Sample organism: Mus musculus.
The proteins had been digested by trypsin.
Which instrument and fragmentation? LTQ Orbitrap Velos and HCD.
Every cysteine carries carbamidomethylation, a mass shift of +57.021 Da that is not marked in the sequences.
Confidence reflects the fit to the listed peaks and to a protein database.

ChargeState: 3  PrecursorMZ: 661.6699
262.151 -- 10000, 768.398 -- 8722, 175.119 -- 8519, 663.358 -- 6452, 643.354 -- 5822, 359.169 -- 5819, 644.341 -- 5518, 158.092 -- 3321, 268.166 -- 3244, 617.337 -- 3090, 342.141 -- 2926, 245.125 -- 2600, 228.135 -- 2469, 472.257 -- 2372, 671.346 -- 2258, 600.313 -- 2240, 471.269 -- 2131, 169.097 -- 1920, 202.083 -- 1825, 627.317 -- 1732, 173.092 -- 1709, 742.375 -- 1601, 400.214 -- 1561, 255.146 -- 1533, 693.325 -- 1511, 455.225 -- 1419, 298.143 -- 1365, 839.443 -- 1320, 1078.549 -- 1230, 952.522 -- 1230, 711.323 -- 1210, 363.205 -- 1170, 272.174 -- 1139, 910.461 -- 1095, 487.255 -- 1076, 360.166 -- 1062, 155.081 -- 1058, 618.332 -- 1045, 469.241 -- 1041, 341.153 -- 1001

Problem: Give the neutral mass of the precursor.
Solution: By the relation M = (m/z − 1.00728) × 3, M is 1981.988 Da.

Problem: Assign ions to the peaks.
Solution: {"y7": 768.398, "y1": 175.119, "y1-NH3": 158.092, "y6": 671.346, "y5": 600.313, "y4": 471.269, "y2-NH3": 255.146, "b8-H2O": 693.325, "y8": 839.443, "y11": 1078.549, "b8": 711.323, "y2": 272.174, "y9": 910.461, "b2": 155.081}

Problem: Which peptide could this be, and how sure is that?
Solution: GPSPSSPTPPPAAAPAEQAPR - near certain